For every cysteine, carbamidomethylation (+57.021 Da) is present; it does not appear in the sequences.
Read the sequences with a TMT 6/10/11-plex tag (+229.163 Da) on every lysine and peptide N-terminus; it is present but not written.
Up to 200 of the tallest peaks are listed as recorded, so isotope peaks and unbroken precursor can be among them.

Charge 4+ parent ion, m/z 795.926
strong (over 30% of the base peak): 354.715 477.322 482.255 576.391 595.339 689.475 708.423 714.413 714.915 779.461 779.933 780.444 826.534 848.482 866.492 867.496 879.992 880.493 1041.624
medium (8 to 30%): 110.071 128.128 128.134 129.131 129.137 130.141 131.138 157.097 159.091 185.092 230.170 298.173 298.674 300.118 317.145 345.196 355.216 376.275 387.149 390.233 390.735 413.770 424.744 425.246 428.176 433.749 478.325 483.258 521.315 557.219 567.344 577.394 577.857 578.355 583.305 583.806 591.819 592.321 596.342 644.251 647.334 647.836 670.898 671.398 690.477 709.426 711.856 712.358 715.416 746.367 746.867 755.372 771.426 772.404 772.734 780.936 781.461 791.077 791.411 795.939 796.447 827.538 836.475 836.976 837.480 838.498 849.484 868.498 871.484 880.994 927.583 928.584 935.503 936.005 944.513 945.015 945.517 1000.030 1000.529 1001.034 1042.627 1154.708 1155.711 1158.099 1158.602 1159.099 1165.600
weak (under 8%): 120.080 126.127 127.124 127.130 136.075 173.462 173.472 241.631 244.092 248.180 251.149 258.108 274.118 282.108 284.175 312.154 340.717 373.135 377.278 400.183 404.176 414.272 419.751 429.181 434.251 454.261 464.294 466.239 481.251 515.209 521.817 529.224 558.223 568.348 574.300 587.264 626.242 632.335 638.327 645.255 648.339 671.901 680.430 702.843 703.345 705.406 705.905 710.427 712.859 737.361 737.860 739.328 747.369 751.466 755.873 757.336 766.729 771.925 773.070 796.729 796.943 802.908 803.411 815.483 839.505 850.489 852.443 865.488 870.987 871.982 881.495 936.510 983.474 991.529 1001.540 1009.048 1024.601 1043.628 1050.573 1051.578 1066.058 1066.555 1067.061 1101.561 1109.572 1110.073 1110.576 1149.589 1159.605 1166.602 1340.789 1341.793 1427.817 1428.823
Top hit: DHILASPSDQESLMSWINTHLVTK - very strong, 99%
Modifications: only the fixed ones | Calculated monoisotopic mass: 3179.6691 Da | From protein: Alkaline phosphatase (CTHT_0027060, G0S6W0) | Position in protein: 989-1012 | Observed mass: 3179.675 Da
Matched peaks: 376.28: y(1), 477.32: y(2), 576.39: y(3), 689.48: y(4), 826.53: y(5), 413.77: y(5)++, 927.58: y(6), 464.29: y(6)++, 1041.62: y(7), 521.32: y(7)++, 1154.71: y(8), 577.86: y(8)++, 1340.79: y(9), 670.90: y(9)++, 1427.82: y(10), 714.41: y(10)++, 779.93: y(11)++, 836.48: y(12)++, 879.99: y(13)++, 944.51: y(14)++, 1066.06: y(16)++, 1109.57: y(17)++, 1158.10: y(18)++, 772.40: y(18)+++, 345.20: b(1), 482.26: b(2), 241.63: b(2)++, 595.34: b(3), 298.17: b(3)++, 708.42: b(4), 354.72: b(4)++, 779.46: b(5), 390.23: b(5)++, 866.49: b(6), 433.75: b(6)++, 1050.57: b(8), 1165.60: b(9), 583.31: b(9)++, 647.33: b(10)++, 711.86: b(11)++, 755.37: b(12)++, 1024.60: y(7)-NH3, 705.41: y(10)-H2O++, 705.91: y(10)-NH3++, 771.43: y(11)-NH3++, 870.99: y(13)-H2O++, 871.48: y(13)-NH3++, 935.50: y(14)-H2O++, 1000.03: y(15)-NH3++, 1149.59: y(18)-NH3++, 848.48: b(6)-H2O, 424.74: b(6)-H2O++, 574.30: b(9)-H2O++, 638.33: b(10)-H2O++, 746.37: b(12)-H2O++, 802.91: b(13)-H2O++, 454.26: a(2), 567.34: a(3), 680.43: a(4), 751.47: a(5), 838.50: a(6), 157.10: internal SP-CO, 185.09: internal SP, 244.09: internal DQ, 251.15: internal HI, 258.11: internal QE, 274.12: internal SW, 282.11: internal PSD-H2O, 300.12: internal PSD, 373.14: internal DQE, 387.15: internal SPSD, 428.18: internal PSDQ, 466.24: internal INTH, 557.22: internal PSDQE, 644.25: internal PSDQES, 110.07: immonium H, 159.09: immonium W, 230.17: cleaved tag, 126.13: tag reporter, 127.12: tag reporter, 127.13: tag reporter, 128.13: tag reporter, 128.13: tag reporter, 129.13: tag reporter, 129.14: tag reporter, 130.14: tag reporter, 131.14: tag reporter, 298.67: b(3)++ isotope, 355.22: b(4)++ isotope, 377.28: y(1) isotope, 390.74: b(5)++ isotope, 414.27: y(5)++ isotope, 425.25: b(6)-H2O++ isotope, 429.18: internal PSDQ isotope, 434.25: b(6)++ isotope, 478.33: y(2) isotope, 483.26: b(2) isotope, 521.82: y(7)++ isotope, 558.22: internal PSDQE isotope, 568.35: a(3) isotope, 577.39: y(3) isotope, 578.36: y(8)++ isotope, 583.81: b(9)++ isotope, 596.34: b(3) isotope, 645.26: internal PSDQES isotope, 647.84: b(10)++ isotope, 648.34: b(10)++ 2nd isotope, 671.40: y(9)++ isotope, 671.90: y(9)++ 2nd isotope, 690.48: y(4) isotope, 709.43: b(4) isotope, 710.43: b(4) 2nd isotope, 712.36: b(11)++ isotope, 712.86: b(11)++ 2nd isotope, 714.92: y(10)++ isotope, 715.42: y(10)++ 2nd isotope, 746.87: b(12)-H2O++ isotope, 747.37: b(12)-H2O++ 2nd isotope, 755.87: b(12)++ isotope, 771.93: y(11)-NH3++ isotope, 772.73: y(18)+++ isotope, 773.07: y(18)+++ 2nd isotope, 803.41: b(13)-H2O++ isotope, 827.54: y(5) isotope, 836.98: y(12)++ isotope, 837.48: y(12)++ 2nd isotope, 839.51: a(6) isotope, 849.48: b(6)-H2O isotope, 850.49: b(6)-H2O 2nd isotope, 867.50: b(6) isotope, 868.50: b(6) 2nd isotope, 871.98: y(13)-NH3++ isotope, 880.49: y(13)++ isotope, 880.99: y(13)++ 2nd isotope, 881.50: y(13)++ 3rd isotope, 928.58: y(6) isotope, 936.01: y(14)-H2O++ isotope, 936.51: y(14)-H2O++ 2nd isotope, 945.02: y(14)++ isotope, 945.52: y(14)++ 2nd isotope, 1000.53: y(15)-NH3++ isotope, 1001.03: y(15)-NH3++ 2nd isotope, 1001.54: y(15)-NH3++ 3rd isotope, 1042.63: y(7) isotope, 1043.63: y(7) 2nd isotope, 1051.58: b(8) isotope, 1066.56: y(16)++ isotope, 1067.06: y(16)++ 2nd isotope, 1110.07: y(17)++ isotope, 1110.58: y(17)++ 2nd isotope, 1155.71: y(8) isotope, 1158.60: y(18)++ isotope, 1159.10: y(18)++ 2nd isotope, 1159.61: y(18)++ 3rd isotope, 1166.60: b(9) isotope, 1341.79: y(9) isotope, 1428.82: y(10) isotope

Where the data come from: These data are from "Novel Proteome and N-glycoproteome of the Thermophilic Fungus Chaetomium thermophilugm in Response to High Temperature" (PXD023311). Species of origin: Thermochaetoides thermophila. The sample: strain: CGMCC 3.17990; material: mycelium; medium: CCM medium; time: 3 days growth; temperature: 30, 50 and 55 °C mixed in one TMT set; fraction: 13. Digestion: trypsin. The spectra come from Q Exactive Plus, and fragmentation was by HCD.